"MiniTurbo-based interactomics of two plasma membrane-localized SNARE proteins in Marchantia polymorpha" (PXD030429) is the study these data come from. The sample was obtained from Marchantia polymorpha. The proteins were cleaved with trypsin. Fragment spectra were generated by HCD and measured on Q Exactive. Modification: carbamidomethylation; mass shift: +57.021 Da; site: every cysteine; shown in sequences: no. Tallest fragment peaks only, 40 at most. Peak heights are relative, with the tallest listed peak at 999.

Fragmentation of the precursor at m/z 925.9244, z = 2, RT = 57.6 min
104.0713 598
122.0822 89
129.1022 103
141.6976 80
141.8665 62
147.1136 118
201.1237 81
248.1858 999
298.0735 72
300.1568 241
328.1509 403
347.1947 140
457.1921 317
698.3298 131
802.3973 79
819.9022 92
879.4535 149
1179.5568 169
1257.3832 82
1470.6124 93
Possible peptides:
- (ac)-GDLESQGNEFEQKAEK - very likely
Modified residues: acetylation on the N-terminus | Formula: C77H119N21O32 | Mass error: +0.7 ppm | Measured neutral mass: 1849.834 Da | Order taken from the database: G1-L3, S5-Q6, G7-E9, F10-K13, A14-E15
Peak identities: y1-H2O (129.10); y1 (147.11); a3 (300.16); b3 (328.15); y3 (347.19); b4 (457.19); y7 (879.45); y10 (1179.56)